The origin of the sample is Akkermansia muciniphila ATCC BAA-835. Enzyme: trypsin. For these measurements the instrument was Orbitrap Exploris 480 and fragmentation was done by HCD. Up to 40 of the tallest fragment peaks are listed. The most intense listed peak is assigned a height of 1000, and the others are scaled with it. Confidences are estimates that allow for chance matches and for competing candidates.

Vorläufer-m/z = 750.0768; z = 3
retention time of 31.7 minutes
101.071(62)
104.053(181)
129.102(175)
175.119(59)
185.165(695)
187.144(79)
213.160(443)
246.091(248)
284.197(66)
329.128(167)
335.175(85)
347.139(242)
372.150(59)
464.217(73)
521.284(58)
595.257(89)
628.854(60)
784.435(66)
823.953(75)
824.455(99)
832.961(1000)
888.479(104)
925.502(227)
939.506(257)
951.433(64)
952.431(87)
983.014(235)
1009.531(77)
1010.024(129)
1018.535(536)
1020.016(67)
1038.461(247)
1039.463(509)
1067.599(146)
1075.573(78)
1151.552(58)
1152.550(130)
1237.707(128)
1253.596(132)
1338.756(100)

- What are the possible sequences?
  VLADGQPTQTGLKGTFLFQAR 0.99

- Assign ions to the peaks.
  imm Q 101.071, y1 175.119, a2 185.165, b2 213.160, b3 284.197, int. ADGQ 372.150, y4 521.284, y14^2+ 784.435, y15-H2O^2+ 823.953, y15-NH3^2+ 824.455, y15^2+ 832.961, y16-NH3^2+ 888.479, y17^2+ 925.502, y8 939.506, y18^2+ 983.014, y19-H2O^2+ 1009.531, y19-NH3^2+ 1010.024, y19^2+ 1018.535, y9 1067.599, y11 1237.707, y12 1338.756

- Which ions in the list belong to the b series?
  b2 and b3.